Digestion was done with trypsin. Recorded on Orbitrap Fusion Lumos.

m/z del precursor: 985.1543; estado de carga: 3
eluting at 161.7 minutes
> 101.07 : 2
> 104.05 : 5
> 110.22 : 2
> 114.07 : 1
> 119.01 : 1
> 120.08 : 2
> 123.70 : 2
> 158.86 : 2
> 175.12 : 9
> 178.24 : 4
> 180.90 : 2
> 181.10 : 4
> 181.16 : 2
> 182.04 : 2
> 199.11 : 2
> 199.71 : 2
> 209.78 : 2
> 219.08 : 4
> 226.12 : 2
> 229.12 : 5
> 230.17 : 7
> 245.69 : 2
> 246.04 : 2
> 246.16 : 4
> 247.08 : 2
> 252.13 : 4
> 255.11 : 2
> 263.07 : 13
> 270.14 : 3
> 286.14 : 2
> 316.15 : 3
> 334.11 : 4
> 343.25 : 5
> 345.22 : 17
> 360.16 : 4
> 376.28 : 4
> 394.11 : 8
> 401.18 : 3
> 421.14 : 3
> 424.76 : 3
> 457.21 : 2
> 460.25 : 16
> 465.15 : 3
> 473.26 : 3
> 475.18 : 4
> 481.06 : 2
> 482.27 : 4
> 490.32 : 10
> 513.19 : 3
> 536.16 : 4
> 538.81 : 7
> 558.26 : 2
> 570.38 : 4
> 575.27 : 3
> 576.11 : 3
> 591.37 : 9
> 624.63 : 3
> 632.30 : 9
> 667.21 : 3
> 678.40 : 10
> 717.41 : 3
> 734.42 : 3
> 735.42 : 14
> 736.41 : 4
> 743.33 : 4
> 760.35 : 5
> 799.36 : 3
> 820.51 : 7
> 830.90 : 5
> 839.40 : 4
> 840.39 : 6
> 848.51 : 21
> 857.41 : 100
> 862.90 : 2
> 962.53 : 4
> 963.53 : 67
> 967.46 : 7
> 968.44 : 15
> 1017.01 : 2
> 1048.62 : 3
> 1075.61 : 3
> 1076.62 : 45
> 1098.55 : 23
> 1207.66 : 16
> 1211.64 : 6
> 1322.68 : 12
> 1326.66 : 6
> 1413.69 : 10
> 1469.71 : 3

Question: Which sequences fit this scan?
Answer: (tmt)-LFTSGIDLMDM(ox)ASDILQPQGDDVAR
Certainty: secure, 99%

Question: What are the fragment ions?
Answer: [(101.07, "Imm-Q"), (104.05, "Imm-M"), (120.08, "Imm-F"), (175.12, "y1"), (219.08, "int M(ox)A"), (226.12, "int QP"), (229.12, "int ID"), (230.17, "whole tag"), (246.16, "y2"), (247.08, "int MD"), (263.07, "int DM(ox)"), (286.14, "int GID"), (316.15, "int SDI"), (334.11, "int DM(ox)A"), (343.25, "b1"), (345.22, "y3"), (360.16, "int DLM"), (394.11, "int MDM(ox)"), (421.14, "int DM(ox)AS"), (460.25, "y4"), (465.15, "int MDM(ox)A"), (475.18, "int DLMD"), (490.32, "b2"), (513.19, "int PQGDD"), (558.26, "y5-NH3"), (575.27, "y5"), (591.37, "b3"), (632.30, "y6"), (678.40, "b4"), (717.41, "b5-H2O"), (735.42, "b5"), (743.33, "y7-NH3"), (760.35, "y7"), (820.51, "a6"), (839.40, "y8-H2O"), (848.51, "b6"), (857.41, "y8"), (963.53, "b7"), (967.46, "y9-H2O"), (968.44, "y9-NH3"), (1048.62, "a8"), (1076.62, "b8"), (1098.55, "y10"), (1207.66, "b9"), (1211.64, "y11"), (1322.68, "b10"), (1326.66, "y12"), (1413.69, "y13"), (1469.71, "b11")]